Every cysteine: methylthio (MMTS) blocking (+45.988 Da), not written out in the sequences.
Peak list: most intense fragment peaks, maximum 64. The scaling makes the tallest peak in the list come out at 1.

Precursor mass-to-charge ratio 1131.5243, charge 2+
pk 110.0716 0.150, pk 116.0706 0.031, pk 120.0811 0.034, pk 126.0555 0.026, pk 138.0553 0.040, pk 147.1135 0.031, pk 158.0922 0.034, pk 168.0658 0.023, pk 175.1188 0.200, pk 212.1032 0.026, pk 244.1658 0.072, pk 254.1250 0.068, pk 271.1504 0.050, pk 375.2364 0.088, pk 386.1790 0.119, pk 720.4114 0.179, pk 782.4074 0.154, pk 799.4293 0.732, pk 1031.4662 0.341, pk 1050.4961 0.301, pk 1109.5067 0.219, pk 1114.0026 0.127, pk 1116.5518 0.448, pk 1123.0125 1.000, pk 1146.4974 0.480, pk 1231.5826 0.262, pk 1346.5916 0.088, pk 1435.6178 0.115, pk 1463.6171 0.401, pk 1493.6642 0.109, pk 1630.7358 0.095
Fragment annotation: 110.0716 imm H; 120.0811 imm F; 158.0922 y1-NH3; 175.1188 y1; 254.1250 b2-NH3; 271.1504 b2; 375.2364 y3; 386.1790 b3; 782.4074 y7-NH3; 799.4293 y7; 1031.4662 b8; 1116.5518 y10; 1123.0125 prec-NH3++; 1146.4974 b9; 1231.5826 y11; 1346.5916 y12; 1435.6178 a12; 1463.6171 b12; 1493.6642 y13; 1630.7358 y14
Best match: NRDFVHFDDTSEPPTETVR (firm, 99%)
Modified residues: none; Intensity explained: 82%; Source protein: Alpha-2-macroglobulin (A2M, Q7SIH1); Residues: 716-734; Organism: Bos taurus; Measured neutral mass: 2261.034 Da; Residues whose order the peaks leave open: N1-R2, F4-V5, T10-E12, P13-E16, T17-V18

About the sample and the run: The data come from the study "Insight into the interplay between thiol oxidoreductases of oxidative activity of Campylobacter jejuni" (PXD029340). The sample comes from Campylobacter jejuni subsp. jejuni 81116. The sample: strain: 81116; genome: CP000814; material: cells; extract: periplasmic proteins (osmotic shock, TCA precipitation); medium: BHI with 5% fetal bovine serum; time: 16-18 h; setting: microaerobic, 37 °C. enzyme=trypsin. The peptides were measured on Q Exactive.